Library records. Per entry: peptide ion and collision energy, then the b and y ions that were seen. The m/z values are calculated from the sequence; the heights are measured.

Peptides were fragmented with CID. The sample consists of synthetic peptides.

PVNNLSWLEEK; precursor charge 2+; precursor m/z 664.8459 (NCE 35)
197.128,60 = b2
276.155,120 = y2
311.171,110 = b3
405.198,110 = y3
425.214,110 = b4
518.282,180 = y4
538.298,300 = b5
566.785,20 = y9++
616.320,10 = y10++
625.330,60 = b6
704.361,230 = y5
791.393,929 = y6
811.410,30 = b7
904.477,230 = y7
924.494,60 = b8
1018.520,200 = y8
1053.536,120 = b9
1132.563,999 = y9
1182.579,50 = b10
1231.632,70 = y10

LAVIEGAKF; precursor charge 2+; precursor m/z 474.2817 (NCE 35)
166.086,460 = y1
185.128,440 = b2
211.624,10 = y4++
284.197,360 = b3
294.181,150 = y2
365.218,40 = y3
382.221,320 = y7++
391.742,300 = b8++
397.281,190 = b4
417.740,30 = y8++
422.240,420 = y4
526.324,220 = b5
551.282,539 = y5
583.345,50 = b6
654.382,370 = b7
664.366,739 = y6
763.435,999 = y7
782.477,899 = b8
834.472,100 = y8

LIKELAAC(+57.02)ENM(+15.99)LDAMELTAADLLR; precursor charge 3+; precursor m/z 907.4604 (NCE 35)
288.203,20 = y2
401.287,120 = y3
484.313,30 = b4
501.285,20 = y9++
514.776,50 = b9++
516.314,260 = y4
566.805,10 = y10++
587.351,539 = y5
597.397,70 = b5
602.324,20 = y11++
645.315,40 = b11++
658.388,639 = y6
659.837,310 = y12++
668.434,140 = b6
701.857,50 = b12++
716.379,30 = y13++
739.471,190 = b7
759.436,999 = y7
789.897,40 = y14++
794.889,170 = b14++
846.918,110 = y15++
860.409,80 = b15++
872.520,569 = y8
899.502,60 = b8
911.440,20 = y16++
924.931,160 = b16++
981.473,160 = b17++
991.455,170 = y17++
1001.563,490 = y9
1026.974,110 = y18++
1028.544,110 = b9
1031.996,230 = b18++
1062.492,100 = y19++
1067.515,140 = b19++
1103.034,60 = b20++
1119.034,20 = y20++
1132.603,230 = y10
1142.587,50 = b10
1160.547,80 = b21++
1183.555,30 = y21++
1203.640,130 = y11
1217.089,70 = b22++
1247.603,40 = y22++
1273.631,100 = b23++
1289.623,40 = b11
1318.667,110 = y12
1402.707,30 = b12
1431.751,30 = y13
1517.734,20 = b13
1588.771,20 = b14

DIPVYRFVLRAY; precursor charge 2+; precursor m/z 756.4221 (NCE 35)
630.367,40 = b10++
642.367,100 = y10++
665.885,10 = b11++
698.909,999 = y11++
768.440,20 = y6